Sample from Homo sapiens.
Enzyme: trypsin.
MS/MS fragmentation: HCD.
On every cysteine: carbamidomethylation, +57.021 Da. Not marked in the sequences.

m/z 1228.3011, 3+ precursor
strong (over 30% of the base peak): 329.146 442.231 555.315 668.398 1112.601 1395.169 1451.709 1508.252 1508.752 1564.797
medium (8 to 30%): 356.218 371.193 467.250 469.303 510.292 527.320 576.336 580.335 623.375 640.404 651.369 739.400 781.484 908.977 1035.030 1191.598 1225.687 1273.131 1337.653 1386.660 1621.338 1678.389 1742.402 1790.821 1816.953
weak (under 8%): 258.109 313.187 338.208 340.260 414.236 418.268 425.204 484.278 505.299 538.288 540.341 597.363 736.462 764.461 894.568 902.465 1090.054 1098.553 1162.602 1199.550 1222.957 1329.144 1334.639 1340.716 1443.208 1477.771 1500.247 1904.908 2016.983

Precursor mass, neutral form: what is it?
It comes to 3681.881 Da, via (m/z − 1.00728) × 3.

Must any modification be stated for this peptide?
The answer is no.

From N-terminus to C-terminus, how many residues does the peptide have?
It contains 31 residues.

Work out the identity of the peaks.
  418.268 y4
  505.299 y5 +S
  576.336 y6 +A
  739.400 y7 +Y
  902.465 y8 +Y
  1112.601 y10 +PI
  1225.687 y11 +I
  1340.716 y12 +D
  1477.771 y13 +H
  1816.953 y16 +PEL
  908.977 y16(2+)
  1098.553 y19(2+) +QNH
  1191.598 y20(2+) +W
  1273.131 y21(2+) +Y
  1337.653 y22(2+) +E
  1395.169 y23(2+) +D
  1451.709 y24(2+) +L
  1508.252 y25(2+) +I
  1564.797 y26(2+) +L
  1621.338 y27(2+) +L
  1742.402 y29(2+) +EL
  329.146 b3 +AQE
  442.231 b4 +L
  555.315 b5 +L
  668.398 b6 +L
  781.484 b7 +I
  894.568 b8 +L
  1090.054 y19-NH3(2+)
  1329.144 y22-NH3(2+)
  1386.660 y23-NH3(2+)
  1443.208 y24-NH3(2+)
  425.204 b4-NH3
  538.288 b5-NH3
  651.369 b6-NH3
  764.461 b7-NH3
  414.236 a4
  527.320 a5
  640.404 a6
  258.109 int QE
  338.208 int ELL-H2O
  340.260 int LLL
  356.218 int ELL
  371.193 int QEL
  469.303 int ELLL
  484.278 int QELL
  1508.752 y25(2+)+i

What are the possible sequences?
AQELLLILDEYWQNHPELHDIPIYYASSLAK
Match confidence: very strong